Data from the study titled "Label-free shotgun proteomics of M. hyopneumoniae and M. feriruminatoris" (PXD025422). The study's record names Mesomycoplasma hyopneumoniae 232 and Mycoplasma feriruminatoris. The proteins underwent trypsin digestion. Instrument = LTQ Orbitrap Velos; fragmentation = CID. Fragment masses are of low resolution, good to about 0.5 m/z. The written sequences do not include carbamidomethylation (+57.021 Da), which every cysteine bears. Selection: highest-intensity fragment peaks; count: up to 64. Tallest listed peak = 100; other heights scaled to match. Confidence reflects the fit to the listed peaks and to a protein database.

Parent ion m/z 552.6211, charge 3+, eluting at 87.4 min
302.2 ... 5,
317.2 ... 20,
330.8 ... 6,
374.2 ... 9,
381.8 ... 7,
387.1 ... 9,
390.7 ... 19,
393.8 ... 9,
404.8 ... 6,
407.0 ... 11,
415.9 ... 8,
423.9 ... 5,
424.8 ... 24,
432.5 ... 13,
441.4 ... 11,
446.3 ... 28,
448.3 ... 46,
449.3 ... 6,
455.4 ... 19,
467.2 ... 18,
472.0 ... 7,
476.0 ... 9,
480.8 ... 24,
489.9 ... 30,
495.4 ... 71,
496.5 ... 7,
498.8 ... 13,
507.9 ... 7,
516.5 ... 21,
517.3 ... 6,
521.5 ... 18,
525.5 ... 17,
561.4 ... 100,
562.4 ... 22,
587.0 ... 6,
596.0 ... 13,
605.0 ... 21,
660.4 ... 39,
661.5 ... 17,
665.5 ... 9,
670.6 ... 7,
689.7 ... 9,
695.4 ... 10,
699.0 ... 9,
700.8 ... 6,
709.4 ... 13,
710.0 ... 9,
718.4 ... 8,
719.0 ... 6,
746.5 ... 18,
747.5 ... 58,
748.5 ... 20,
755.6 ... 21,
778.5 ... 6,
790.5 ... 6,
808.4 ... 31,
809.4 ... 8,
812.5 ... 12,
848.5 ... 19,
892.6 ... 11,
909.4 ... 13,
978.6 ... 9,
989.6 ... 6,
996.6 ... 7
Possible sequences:
* GYSHYSLTSVLMGIK	99%
Chemical formula: C75H118N18O22S
Theoretical neutral mass: 1654.8389 Da
Error: +1.6 ppm
From protein: ATP F0F1 synthase subunit alpha (FEF30_02985, A0ABD4SWP4)
Residues: 402-416
Organism: Mesomycoplasma hyopneumoniae
Order not fixed by the main ion series: G1-Y2, S3-S6
Ions assigned:
  317.2 y3
  330.8 y6 2+
  374.2 y7 2+
  404.8 b7 2+
  415.9 y8-H2O 2+
  424.8 y8 2+
  446.3 b8-H2O 2+
  448.3 y4
  449.3 y4 iso1
  455.4 b8 2+
  489.9 b9-H2O 2+
  498.8 b9 2+
  561.4 y5
  562.4 y5 iso1
  596.0 b11-H2O 2+
  605.0 b11 2+
  660.4 y6
  661.5 y6 iso1
  670.6 b12 2+
  695.4 b6
  699.0 b13 2+
  718.4 y13 2+
  746.5 b14-H2O 2+
  747.5 y7
  748.5 y7 iso1
  755.6 b14 2+
  790.5 b7-H2O
  808.4 b7
  809.4 b7 iso1
  848.5 y8
  909.4 b8
  996.6 b9